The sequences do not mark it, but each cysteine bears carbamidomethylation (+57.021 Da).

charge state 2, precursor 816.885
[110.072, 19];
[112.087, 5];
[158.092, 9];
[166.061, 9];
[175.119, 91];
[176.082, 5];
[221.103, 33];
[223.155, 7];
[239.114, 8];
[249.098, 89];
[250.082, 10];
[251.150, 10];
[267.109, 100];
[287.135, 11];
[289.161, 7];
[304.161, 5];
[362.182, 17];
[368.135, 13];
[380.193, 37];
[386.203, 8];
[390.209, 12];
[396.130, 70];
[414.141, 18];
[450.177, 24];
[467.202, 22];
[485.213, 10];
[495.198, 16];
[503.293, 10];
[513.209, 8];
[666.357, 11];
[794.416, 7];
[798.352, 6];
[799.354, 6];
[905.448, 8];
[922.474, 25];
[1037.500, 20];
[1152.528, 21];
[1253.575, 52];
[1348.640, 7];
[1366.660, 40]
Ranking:
  EHLTDDQQYLTNR - 0.99
Modifications: none; Calculated mass: 1631.7540 Da; Matched intensity: 69%; Cleavages seen: 11 of 12; Source protein: Titin isoform X2 (LOC118265809, A0A9R0EWM4); Protein positions: 403-415; Neutral mass: 1631.755 Da; Order taken from the database: E1-H2
Fragment assignments:
m/z 175.119: y1
m/z 289.161: y2
m/z 390.209: y3
m/z 503.293: y4
m/z 666.357: y5
m/z 794.416: y6
m/z 922.474: y7
m/z 1037.500: y8
m/z 1152.528: y9
m/z 1253.575: y10
m/z 1366.660: y11
m/z 267.109: b2
m/z 380.193: b3
m/z 158.092: y1-NH3
m/z 905.448: y7-NH3
m/z 1348.640: y11-H2O
m/z 249.098: b2-H2O
m/z 362.182: b3-H2O
m/z 239.114: a2
m/z 223.155: internal HL-CO
m/z 251.150: internal HL
m/z 110.072: immonium H
m/z 112.087: immonium R-NH3

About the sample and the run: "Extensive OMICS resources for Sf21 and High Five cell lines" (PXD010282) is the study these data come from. Species in the dataset: Spodoptera frugiperda and Trichoplusia ni. The sample: strain: Sf21; material: cells; extract: tryptic peptides, high pH reversed-phase prefractionated; method: MaxQuant Andromeda peak list, HCD FTMS. Proteins were proteolysed with trypsin. Fragment m/z values are singly charged equivalents where a charge could be assigned, and as recorded otherwise.